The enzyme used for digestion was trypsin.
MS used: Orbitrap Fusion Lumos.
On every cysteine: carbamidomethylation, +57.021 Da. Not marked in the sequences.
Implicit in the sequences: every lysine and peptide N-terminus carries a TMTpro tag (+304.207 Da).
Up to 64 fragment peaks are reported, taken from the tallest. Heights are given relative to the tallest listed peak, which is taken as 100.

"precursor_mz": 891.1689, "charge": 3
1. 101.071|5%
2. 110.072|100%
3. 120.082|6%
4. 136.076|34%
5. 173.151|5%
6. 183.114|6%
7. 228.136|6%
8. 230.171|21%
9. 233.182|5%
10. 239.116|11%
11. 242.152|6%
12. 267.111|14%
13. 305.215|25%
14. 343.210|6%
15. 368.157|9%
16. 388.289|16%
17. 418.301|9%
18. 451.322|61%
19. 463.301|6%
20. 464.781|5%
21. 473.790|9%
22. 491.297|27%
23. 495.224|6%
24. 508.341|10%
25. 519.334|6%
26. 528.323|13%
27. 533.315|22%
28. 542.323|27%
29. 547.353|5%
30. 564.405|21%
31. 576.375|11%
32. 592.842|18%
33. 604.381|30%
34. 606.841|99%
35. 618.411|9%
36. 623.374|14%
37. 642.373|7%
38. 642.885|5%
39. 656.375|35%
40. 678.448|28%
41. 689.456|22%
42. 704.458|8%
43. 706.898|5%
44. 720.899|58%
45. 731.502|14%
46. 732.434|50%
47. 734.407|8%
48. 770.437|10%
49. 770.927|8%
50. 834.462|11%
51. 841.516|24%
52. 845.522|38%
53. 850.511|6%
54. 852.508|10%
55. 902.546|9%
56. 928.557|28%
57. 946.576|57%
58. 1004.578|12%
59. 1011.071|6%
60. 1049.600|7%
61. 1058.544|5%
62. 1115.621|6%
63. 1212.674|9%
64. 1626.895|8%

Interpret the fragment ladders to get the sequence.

Precursor m/z 891.1689, charge 3+, neutral mass 2670.485 Da.

The y series goes from the C-terminus, and its starting value is water plus a proton (19.018):
y1 451.322: +432.304 = K(+304.21)
y2 564.405: +113.083 = L/I
y3 678.448: +114.043 = N
y4 841.516: +163.068 = Y
y5 1004.578: +163.062 = Y
Remainder from the last y ion to MH+: 1666.91 = an open gap

We read the b series from the N-terminus, starting from a proton (1.007):
b1 491.297: +490.290 = W with the terminal +304.21
b2 604.381: +113.084 = L/I
b3 732.434: +128.053 = Q
b4 845.522: +113.088 = L/I
b5 946.576: +101.054 = T
b7 1212.674: +266.098 = maybe E + H; order not shown

b 1212.674 plus y 1004.578 differs from the neutral mass plus two protons by 455.25 = an open gap

That gives WLQLT<gap 266.098><gap 455.25>YYNLK; these steps do not settle the rest. L is written for L/I.

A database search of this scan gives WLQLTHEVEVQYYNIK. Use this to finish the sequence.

266.098 = HE (calculated 266.102)
455.25 = VEVQ (calculated 455.238)
Peptide mass: 2670.467 Da (calculated).

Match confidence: firm
Ion assignments: 101.071 is imm. Q, 110.072 is imm. H, 136.076 is imm. Y, 228.136 is int VQ, 239.116 is int TH, 242.152 is int LQ, 267.111 is int HE, 305.215 is tag ion, 368.157 is int THE, 451.322 is y1, 463.301 is a1, 491.297 is b1, 495.224 is int HEVE, 533.315 is b6-H2O^2, 542.323 is b6^2, 564.405 is y2, 604.381 is b2, 606.841 is b7^2, 656.375 is b8^2, 678.448 is y3, 720.899 is b9^2, 732.434 is b3, 770.437 is b10^2, 834.462 is b11^2, 841.516 is y4, 845.522 is b4, 928.557 is b5-H2O, 946.576 is b5, 1004.578 is y5, 1115.621 is y6-NH3, 1212.674 is b7